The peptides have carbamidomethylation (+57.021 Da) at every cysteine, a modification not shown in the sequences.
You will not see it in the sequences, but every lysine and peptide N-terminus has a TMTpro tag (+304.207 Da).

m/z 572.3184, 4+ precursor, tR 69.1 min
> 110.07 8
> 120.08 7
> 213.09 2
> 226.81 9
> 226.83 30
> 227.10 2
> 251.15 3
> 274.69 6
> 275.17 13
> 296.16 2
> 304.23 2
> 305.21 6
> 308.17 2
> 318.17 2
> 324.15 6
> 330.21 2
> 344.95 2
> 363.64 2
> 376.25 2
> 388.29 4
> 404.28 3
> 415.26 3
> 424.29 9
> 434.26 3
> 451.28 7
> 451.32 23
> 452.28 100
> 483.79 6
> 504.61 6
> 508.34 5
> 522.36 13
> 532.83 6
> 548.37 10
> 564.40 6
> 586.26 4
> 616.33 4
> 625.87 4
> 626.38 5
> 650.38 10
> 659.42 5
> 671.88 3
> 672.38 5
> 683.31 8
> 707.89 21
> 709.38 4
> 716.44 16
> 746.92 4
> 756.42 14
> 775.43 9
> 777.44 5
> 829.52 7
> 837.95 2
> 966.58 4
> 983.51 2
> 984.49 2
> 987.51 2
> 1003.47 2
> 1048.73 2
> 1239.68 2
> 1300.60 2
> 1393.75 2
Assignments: y1 +K at 451.32; y2 +A at 522.36; y3 +H at 659.42; y3(2+) at 330.21; y4 +G at 716.44; y5 +L at 829.52; y5(2+) at 415.26; y6 +H at 966.58; y6(2+) at 483.79; y9(2+) +GYL at 650.38; y10(2+) +N(deam) at 707.89; y11(2+) +P at 756.42; y11(3+) at 504.61; b1 +F at 452.28; b4 +PPE at 775.43; b6 +PN(deam) at 987.51; a1 at 424.29; int. PN(deam) at 213.09; int. PE at 227.10; int. LH at 251.15; int. HLG at 308.17; int. PPE at 324.15; int. PN(deam)GYLH at 683.31; immonium H at 110.07; immonium F at 120.08; tag ion at 305.21
Proposed sequence: FPPEPN(deam)GYLHLGHAK (prob. 0.50); or FPPEPN(deam)GYLHIGHAK (prob. 0.50)
The I/L forms fit the peaks equally well.

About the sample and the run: Proteolytic enzyme: trypsin. Instrument: Orbitrap Fusion Lumos.